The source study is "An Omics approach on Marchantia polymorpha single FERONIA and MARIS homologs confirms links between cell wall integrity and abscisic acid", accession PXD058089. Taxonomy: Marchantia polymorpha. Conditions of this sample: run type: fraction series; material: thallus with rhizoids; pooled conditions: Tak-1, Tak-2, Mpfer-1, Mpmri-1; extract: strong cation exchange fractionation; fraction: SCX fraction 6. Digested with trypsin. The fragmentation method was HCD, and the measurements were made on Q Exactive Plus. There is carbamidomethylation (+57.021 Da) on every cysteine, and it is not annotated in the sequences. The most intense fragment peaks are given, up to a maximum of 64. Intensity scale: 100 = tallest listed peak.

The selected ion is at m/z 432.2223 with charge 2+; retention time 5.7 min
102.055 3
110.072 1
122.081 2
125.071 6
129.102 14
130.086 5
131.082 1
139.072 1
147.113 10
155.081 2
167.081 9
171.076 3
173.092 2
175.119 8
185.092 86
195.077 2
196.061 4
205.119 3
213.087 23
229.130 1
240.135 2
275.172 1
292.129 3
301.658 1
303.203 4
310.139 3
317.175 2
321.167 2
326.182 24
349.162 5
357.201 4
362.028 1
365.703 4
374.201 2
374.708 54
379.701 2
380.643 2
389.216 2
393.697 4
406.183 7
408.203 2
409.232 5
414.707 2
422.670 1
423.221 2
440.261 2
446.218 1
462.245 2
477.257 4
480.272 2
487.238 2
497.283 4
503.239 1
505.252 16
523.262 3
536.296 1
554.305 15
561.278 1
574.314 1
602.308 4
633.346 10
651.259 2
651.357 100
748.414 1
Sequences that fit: {"DPPGGHGVK": 0.99}
Explained intensity: 76%
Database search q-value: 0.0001
From protein: aconitate hydratase (AXG93_1409s1050, A0A176WHX0)
Organism: Marchantia polymorpha
Observed mass: 862.430 Da
Annotation:
110.07	imm(H)
129.10	y1-H2O
130.09	y1-NH3
147.11	y1
155.08	int(PG)
185.09	a2
195.08	b2-H2O
213.09	b2
292.13	b3-H2O
303.20	y3
310.14	b3
326.18	y7^2+
349.16	int(PGGH)
374.71	y8^2+
406.18	int(PGGHG)
423.22	p-H2O^2+
440.26	y4
497.28	y5
503.24	int(PPGGHG)
505.25	int(PGGHGV)
554.31	y6
651.36	y7
748.41	y8